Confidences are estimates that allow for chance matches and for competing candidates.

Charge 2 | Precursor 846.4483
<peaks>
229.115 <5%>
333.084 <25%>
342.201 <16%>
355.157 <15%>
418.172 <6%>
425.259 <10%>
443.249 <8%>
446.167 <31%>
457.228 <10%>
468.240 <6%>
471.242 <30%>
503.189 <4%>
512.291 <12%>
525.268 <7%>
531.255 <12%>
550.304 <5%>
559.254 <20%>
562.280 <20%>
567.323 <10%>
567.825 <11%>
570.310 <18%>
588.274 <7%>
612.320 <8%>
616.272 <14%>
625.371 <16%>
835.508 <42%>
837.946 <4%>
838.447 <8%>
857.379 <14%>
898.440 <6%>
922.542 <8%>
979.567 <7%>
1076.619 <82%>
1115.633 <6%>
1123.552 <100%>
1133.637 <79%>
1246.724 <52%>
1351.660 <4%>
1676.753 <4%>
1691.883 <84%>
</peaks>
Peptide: GDC[Carbamidomethyl]ILGPGSPILSLHR
Chance of being right: 99%
Matched intensity: 66%; Bonds covered: 10 of 15
Explained peaks:
p	1691.88
y10	1076.62
y11	1133.64
y12	1246.72
y7	835.51
b4	446.17
b3	333.08
b5	559.25
y5	625.37
b6	616.27
b9	857.38
a5	531.26
y4	512.29
y11++ 13C	567.83
y3	425.26
y11++	567.32
y8	922.54
y9	979.57
a6	588.27
y11-H2O	1115.63
a4	418.17
Looks chimeric with: VEIEVPQSC[Carbamidomethyl]SYILR, charge 2, m/z 846.94; its peaks: b2 229.12, b3 342.20, b4 471.24, b5 570.31, y7 898.44, y9 1123.55, y11 1351.66

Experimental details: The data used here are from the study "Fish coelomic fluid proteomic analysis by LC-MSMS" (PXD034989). Peptides were produced with trypsin as the protease. The experiment used timsTOF Pro as its mass spectrometer.